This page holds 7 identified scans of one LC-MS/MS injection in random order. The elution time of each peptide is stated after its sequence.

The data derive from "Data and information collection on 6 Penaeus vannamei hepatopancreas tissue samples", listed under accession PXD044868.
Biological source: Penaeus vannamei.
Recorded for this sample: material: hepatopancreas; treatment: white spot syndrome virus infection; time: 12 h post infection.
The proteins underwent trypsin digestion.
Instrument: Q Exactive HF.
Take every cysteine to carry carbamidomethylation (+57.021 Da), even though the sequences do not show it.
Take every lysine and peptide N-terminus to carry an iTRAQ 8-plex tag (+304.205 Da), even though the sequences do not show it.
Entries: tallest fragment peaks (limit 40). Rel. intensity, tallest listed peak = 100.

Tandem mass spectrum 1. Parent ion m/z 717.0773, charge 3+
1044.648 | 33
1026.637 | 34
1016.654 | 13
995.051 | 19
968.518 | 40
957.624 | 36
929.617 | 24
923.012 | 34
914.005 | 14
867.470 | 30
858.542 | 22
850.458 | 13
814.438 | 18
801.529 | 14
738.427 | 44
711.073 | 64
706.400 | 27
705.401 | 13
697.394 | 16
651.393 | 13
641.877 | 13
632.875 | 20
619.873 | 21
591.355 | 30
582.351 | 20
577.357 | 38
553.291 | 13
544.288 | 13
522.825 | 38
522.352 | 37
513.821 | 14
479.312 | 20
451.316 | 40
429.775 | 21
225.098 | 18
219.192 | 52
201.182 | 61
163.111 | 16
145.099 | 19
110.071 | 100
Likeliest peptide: RNLIGVSHTESEAK (confidence 99%)
Peak identities:
  451.316 y1
  522.352 y2
  651.393 y3
  738.427 y4
  867.470 y5
  968.518 y6
  553.291 y7²⁺
  801.529 b4
  858.542 b5
  429.775 b5²⁺
  479.312 b6²⁺
  1044.648 b7
  522.825 b7²⁺
  591.355 b8²⁺
  641.877 b9²⁺
  706.400 b10²⁺
  814.438 b12²⁺
  544.288 y7-H2O²⁺
  1026.637 b7-H2O
  513.821 b7-H2O²⁺
  582.351 b8-H2O²⁺
  632.875 b9-H2O²⁺
  697.394 b10-H2O²⁺
  1016.654 a7
  711.073 parent-H2O³⁺
  225.098 int SH
  110.071 immonium H
Elution time: 25.5 minutes

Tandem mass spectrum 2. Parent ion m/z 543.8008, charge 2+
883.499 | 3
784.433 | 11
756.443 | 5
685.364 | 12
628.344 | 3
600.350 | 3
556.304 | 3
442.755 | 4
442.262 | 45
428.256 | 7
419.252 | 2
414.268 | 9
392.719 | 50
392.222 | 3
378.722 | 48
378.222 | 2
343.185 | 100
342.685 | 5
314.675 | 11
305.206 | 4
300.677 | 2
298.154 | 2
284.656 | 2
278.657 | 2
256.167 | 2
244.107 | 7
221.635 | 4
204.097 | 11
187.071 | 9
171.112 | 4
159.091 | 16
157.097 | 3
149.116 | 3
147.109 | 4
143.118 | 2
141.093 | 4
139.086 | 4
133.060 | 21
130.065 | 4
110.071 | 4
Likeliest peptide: HWGVVAN (confidence 98%)
Peak identities:
  133.060 y1
  204.097 y2
  442.262 b1
  628.344 b2
  685.364 b3
  784.433 b4
  392.719 b4²⁺
  883.499 b5
  187.071 y2-NH3
  414.268 a1
  600.350 a2
  756.443 a4
  143.118 int VA-CO
  157.097 int GV
  171.112 int VA
  244.107 int WG
  110.071 immonium H
  159.091 immonium W
Elution time: 29.5 minutes

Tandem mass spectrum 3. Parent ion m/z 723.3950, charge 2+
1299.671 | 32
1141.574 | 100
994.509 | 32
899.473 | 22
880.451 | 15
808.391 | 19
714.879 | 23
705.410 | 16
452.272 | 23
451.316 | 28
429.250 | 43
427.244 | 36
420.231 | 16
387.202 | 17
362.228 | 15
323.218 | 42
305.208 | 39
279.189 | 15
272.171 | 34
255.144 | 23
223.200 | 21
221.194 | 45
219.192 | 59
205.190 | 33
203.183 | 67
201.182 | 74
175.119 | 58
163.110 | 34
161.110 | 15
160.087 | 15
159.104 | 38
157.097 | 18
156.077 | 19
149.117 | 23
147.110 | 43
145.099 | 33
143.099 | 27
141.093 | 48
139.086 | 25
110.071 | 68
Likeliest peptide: FNEQHTLPR (confidence 98%)
Peak identities:
  175.119 y1
  272.171 y2
  880.451 y7
  994.509 y8
  452.272 b1
  255.144 y2-NH3
  714.879 parent-NH3²⁺
  110.071 immonium H
Elution time: 26.2 minutes

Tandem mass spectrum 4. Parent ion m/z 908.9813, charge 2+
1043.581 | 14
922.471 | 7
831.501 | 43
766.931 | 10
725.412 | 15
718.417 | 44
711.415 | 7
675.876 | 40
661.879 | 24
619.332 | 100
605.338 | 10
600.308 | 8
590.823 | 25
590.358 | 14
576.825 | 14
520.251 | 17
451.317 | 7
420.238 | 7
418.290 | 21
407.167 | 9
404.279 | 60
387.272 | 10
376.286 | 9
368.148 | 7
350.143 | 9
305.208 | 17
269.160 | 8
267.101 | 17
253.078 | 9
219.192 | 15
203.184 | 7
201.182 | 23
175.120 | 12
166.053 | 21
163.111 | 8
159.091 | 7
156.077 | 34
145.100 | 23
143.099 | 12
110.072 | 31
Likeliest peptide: VWQIPDHGLVTTM(+15.99) (confidence 99%)
Peak identities:
  166.053 y1
  267.101 y2
  368.148 y3
  404.279 b1
  590.358 b2
  718.417 b3
  831.501 b4
  1043.581 b6
  590.823 b7²⁺
  619.332 b8²⁺
  675.876 b9²⁺
  725.412 b10²⁺
  766.931 b11-H2O²⁺
  376.286 a1
  350.143 int PDH
  407.167 int PDHG
  520.251 int PDHGL
  110.072 immonium H
  159.091 immonium W
Elution time: 47.6 minutes

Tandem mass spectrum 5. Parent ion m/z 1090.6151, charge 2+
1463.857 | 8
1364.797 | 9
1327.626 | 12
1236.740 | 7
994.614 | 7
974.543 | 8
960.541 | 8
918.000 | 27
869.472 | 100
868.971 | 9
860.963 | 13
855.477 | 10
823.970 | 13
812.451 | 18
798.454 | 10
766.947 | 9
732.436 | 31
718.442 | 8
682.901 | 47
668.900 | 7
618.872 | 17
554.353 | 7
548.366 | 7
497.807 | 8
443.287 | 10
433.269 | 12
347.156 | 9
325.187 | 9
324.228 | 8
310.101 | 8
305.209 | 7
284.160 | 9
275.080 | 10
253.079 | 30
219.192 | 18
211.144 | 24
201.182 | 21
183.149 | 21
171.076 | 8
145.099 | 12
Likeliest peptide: QKEIEQVCNPIIT (confidence 99%)
Peak identities:
  443.287 y4
  433.269 b1
  994.614 b3
  1236.740 b5
  1364.797 b6
  682.901 b6²⁺
  1463.857 b7
  732.436 b7²⁺
  812.451 b8²⁺
  869.472 b9²⁺
  918.000 b10²⁺
  974.543 b11²⁺
  860.963 b9-NH3²⁺
  183.149 int PI-CO
  211.144 int PI
  275.080 int CN
  324.228 int PII
  325.187 int NPI
Elution time: 38.7 minutes

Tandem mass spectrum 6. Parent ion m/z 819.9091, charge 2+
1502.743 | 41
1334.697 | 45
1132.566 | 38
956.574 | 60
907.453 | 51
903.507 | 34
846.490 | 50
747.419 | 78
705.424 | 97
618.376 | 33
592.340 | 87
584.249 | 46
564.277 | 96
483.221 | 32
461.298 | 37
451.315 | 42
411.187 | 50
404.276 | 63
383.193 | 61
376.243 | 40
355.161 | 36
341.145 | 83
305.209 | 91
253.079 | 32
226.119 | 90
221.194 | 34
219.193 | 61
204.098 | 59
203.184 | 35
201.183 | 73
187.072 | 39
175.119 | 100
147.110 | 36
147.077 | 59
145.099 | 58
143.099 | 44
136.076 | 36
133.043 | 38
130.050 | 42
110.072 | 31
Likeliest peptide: ALEEVGCCIVGQ (confidence 99%)
Peak identities:
  147.077 y1
  204.098 y2
  618.376 b3
  747.419 b4
  846.490 b5
  903.507 b6
  130.050 y1-NH3
  187.072 y2-NH3
  133.043 immonium C(cam)
Elution time: 48.3 minutes

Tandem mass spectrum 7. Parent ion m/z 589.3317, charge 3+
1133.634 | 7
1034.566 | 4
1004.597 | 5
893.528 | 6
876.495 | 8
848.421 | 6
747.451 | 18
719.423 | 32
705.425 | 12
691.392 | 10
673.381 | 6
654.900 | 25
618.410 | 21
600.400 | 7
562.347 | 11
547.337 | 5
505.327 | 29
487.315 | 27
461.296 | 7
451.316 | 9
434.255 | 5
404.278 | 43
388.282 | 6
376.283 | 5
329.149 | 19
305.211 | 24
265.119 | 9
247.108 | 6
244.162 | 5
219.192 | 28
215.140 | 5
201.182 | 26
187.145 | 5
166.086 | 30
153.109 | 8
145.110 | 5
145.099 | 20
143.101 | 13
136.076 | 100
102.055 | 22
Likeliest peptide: VTLEEKEYF (confidence 99%)
Peak identities:
  166.086 y1
  329.149 y2
  404.278 b1
  505.327 b2
  618.410 b3
  747.451 b4
  876.495 b5
  654.900 b6²⁺
  719.423 b7²⁺
  487.315 b2-H2O
  600.400 b3-H2O
  376.283 a1
  187.145 int TL-CO
  215.140 int TL
  562.347 int EK
  673.381 int EEK-H2O
  691.392 int EEK
  102.055 immonium E
  136.076 immonium Y
  305.211 tag ion
Elution time: 43.3 minutes